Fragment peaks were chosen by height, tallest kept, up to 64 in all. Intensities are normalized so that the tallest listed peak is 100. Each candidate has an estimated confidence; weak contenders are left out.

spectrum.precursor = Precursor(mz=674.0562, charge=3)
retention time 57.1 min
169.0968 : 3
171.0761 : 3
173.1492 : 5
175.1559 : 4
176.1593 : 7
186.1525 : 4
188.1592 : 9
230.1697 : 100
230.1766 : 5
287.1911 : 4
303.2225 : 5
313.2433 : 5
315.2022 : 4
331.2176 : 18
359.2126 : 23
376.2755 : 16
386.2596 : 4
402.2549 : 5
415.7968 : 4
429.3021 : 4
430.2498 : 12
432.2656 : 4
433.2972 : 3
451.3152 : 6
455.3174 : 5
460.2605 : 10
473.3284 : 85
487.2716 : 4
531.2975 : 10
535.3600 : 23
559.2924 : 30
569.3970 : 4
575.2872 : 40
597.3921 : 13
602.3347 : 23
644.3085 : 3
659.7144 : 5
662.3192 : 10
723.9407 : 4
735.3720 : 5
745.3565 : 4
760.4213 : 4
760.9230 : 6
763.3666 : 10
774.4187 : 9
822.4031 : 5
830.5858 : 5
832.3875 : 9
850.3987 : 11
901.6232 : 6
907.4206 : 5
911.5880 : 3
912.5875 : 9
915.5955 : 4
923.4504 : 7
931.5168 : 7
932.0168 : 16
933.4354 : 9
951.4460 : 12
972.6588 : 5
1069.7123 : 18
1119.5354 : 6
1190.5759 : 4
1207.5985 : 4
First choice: [+229.1629]-TENSTSTPAAK[+229.1629]PK[+229.1629] at M+1, 0.85
PTMs: a TMT 6/10/11-plex tag on the N-terminus, a TMT 6/10/11-plex tag on K11 and a TMT 6/10/11-plex tag on K13
Formula: C79[13C]12H154N19[15N]3O28
Monoisotopic mass: 2018.1617 Da
Bonds covered: 8 of 12
Residues whose order the peaks leave open: N3-T7
Fragment ions:
whole tag: 230.1697
a1: 303.2225
b1: 331.2176
y1: 376.2755
y3^2: 415.7968
a2: 432.2656
y4^2: 451.3152
y2-H2O: 455.3174
b2: 460.2605
y2: 473.3284
y6^2: 535.3600
int. PAAK[+229.1629]: 597.3921
b4-NH3: 644.3085
b5-NH3: 745.3565
y3: 830.5858
b6-NH3: 832.3875
y4: 901.6232
b7-NH3: 933.4354
y5: 972.6588
y6: 1069.7123

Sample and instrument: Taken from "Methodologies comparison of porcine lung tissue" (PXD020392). Source species: Sus scrofa domesticus. The proteins underwent trypsin digestion. The fragmentation method was HCD, and the measurements were made on Orbitrap Fusion Lumos.